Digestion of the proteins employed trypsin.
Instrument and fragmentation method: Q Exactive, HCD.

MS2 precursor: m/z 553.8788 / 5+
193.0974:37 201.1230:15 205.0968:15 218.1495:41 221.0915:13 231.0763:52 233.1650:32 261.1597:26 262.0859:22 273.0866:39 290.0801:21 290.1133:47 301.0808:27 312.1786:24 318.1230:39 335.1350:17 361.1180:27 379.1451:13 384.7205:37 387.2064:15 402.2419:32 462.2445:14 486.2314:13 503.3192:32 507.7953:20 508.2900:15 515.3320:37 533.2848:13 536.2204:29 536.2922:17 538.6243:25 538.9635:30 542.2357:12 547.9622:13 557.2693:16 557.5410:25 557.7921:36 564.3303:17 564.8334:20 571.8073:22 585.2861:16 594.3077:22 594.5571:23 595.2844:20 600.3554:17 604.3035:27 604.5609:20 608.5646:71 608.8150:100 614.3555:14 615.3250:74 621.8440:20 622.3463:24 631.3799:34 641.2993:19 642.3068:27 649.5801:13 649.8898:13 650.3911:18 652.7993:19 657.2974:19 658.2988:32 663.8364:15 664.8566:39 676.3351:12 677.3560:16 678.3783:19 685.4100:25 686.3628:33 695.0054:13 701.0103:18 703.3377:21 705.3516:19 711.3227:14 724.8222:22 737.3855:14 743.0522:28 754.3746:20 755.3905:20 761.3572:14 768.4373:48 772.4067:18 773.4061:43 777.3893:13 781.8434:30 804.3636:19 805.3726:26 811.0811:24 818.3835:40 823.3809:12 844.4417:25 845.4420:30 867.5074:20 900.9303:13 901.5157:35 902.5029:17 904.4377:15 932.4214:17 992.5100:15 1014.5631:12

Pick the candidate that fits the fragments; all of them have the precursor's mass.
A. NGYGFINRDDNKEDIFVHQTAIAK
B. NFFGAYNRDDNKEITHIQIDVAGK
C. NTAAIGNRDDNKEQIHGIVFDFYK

A = NGYGFINRDDNKEDIFVHQTAIAK.

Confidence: confident, 99%
Fragment ions: 218.1495 [y2], 503.3192 [y5], 631.3799 [y6], 768.4373 [y7], 384.7205 [y7^2], 867.5074 [y8], 1014.5631 [y9], 507.7953 [y9^2], 564.3303 [y10^2], 621.8440 [y11^2], 686.3628 [y12^2], 538.6243 [y14^3], 705.3516 [y18^3], 743.0522 [y19^3], 811.0811 [y21^3], 335.1350 [b3], 201.1230 [y2-17], 614.3555 [y6-17], 677.3560 [y12-18^2], 904.4377 [b8-18], 538.9635 [y14^3 M+1], 564.8334 [y10^2 M+1], 622.3463 [y11^2 M+1]